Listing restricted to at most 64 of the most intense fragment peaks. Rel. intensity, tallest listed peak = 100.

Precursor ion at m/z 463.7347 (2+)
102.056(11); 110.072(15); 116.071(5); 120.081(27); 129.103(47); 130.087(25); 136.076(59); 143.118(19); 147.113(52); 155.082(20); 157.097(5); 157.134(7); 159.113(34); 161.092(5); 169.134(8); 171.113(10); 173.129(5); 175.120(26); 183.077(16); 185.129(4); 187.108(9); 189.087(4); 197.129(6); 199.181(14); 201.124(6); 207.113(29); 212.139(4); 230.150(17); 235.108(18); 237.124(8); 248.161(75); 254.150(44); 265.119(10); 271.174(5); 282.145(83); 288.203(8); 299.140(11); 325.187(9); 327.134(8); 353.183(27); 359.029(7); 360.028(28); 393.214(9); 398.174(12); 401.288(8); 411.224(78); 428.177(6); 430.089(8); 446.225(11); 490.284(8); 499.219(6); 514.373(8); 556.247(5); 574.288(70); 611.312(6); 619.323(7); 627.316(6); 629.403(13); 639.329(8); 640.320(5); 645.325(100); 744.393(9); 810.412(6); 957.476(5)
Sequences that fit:
1. [Gln->pyro-Glu]-QAVAYYTK [0.99]
Formula: C44H63N9O13
Monoisotopic mass: 925.4545 Da
Error: +0.3 ppm
Share of listed intensity explained: 71%
Bonds covered: 6 of 7
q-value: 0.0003
Measured neutral mass: 925.455 Da
Order not fixed by the main ion series: Q1-A2
Assignments: 129.103 is y1-H2O+, 130.087 is y1-NH3+, 136.076 is Imm-Y, 143.118 is internal AV-CO, 147.113 is y1+, 155.082 is a2+, 171.113 is internal AV, 183.077 is b2+, 207.113 is internal AY-CO, 230.150 is y2-H2O+, 235.108 is internal AY, 248.161 is y2+, 254.150 is a3+, 265.119 is b3-NH3+, 282.145 is b3+, 299.140 is internal YY-CO, 325.187 is a4+, 327.134 is internal YY, 353.183 is b4+, 393.214 is y3-H2O+, 398.174 is internal AYY, 411.224 is y3+, 499.219 is b5-NH3+, 574.288 is y4+, 627.316 is y5-H2O+, 645.325 is y5+, 744.393 is y6+

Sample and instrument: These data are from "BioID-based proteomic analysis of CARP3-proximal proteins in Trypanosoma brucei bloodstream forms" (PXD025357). Organism of origin: Trypanosoma brucei. The sample: material: cells; time: bloodstream form. The proteins had been digested by trypsin. Instrument | Q Exactive. Peaks come from MaxQuant's processed lists, in which most multiply charged fragments are given as 1+.